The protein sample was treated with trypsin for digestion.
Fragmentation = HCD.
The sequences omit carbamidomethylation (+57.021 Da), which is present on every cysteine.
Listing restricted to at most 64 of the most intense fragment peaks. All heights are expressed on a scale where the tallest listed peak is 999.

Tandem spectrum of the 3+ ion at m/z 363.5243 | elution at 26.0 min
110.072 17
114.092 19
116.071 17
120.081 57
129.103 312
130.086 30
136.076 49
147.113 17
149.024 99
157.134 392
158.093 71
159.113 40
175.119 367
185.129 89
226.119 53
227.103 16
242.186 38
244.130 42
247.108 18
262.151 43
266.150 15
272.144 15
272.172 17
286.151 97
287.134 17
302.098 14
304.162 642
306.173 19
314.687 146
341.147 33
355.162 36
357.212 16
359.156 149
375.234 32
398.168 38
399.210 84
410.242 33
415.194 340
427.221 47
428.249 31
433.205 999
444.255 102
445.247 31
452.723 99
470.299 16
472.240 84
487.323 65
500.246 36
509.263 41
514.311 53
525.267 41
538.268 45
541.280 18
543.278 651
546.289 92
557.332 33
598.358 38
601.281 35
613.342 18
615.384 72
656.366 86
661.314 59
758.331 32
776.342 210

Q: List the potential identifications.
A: ALKN(+0.98)DIEER
Confidence: 99%

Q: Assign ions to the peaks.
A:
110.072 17 unassigned
114.092 19 unassigned
116.071 17 unassigned
120.081 57 unassigned
129.103 312 unassigned
130.086 30 unassigned
136.076 49 unassigned
147.113 17 unassigned
149.024 99 unassigned
157.134 392 a2
158.093 71 y1-NH3
159.113 40 unassigned
175.119 367 y1
185.129 89 b2
226.119 53 unassigned
227.103 16 unassigned
242.186 38 int. LK
244.130 42 int. KN(+0.98)
247.108 18 unassigned
262.151 43 unassigned
266.150 15 unassigned
272.144 15 b5++
272.172 17 unassigned
286.151 97 y2-H2O
287.134 17 y2-NH3
302.098 14 unassigned
304.162 642 y2
306.173 19 unassigned
314.687 146 unassigned
341.147 33 unassigned
355.162 36 unassigned
357.212 16 int. LKN(+0.98)
359.156 149 int. KN(+0.98)D
375.234 32 unassigned
398.168 38 unassigned
399.210 84 unassigned
410.242 33 b4-H2O
415.194 340 y3-H2O
427.221 47 unassigned
428.249 31 b4
433.205 999 y3
444.255 102 unassigned
445.247 31 unassigned
452.723 99 y7++
470.299 16 unassigned
472.240 84 int. LKN(+0.98)D
487.323 65 unassigned
500.246 36 unassigned
509.263 41 y8++
514.311 53 unassigned
525.267 41 b5-H2O
538.268 45 unassigned
541.280 18 unassigned
543.278 651 b5
546.289 92 y4
557.332 33 unassigned
598.358 38 unassigned
601.281 35 unassigned
613.342 18 unassigned
615.384 72 unassigned
656.366 86 b6
661.314 59 y5
758.331 32 y6-H2O
776.342 210 y6

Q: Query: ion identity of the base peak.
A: That's y3 at m/z 433.205, in other words the last 3 residues (EER), charge 1+.

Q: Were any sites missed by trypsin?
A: 1, on the C-terminal side of K3.

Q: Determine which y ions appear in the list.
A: y1, y2, y3, y4, y5, y6, y7 and y8.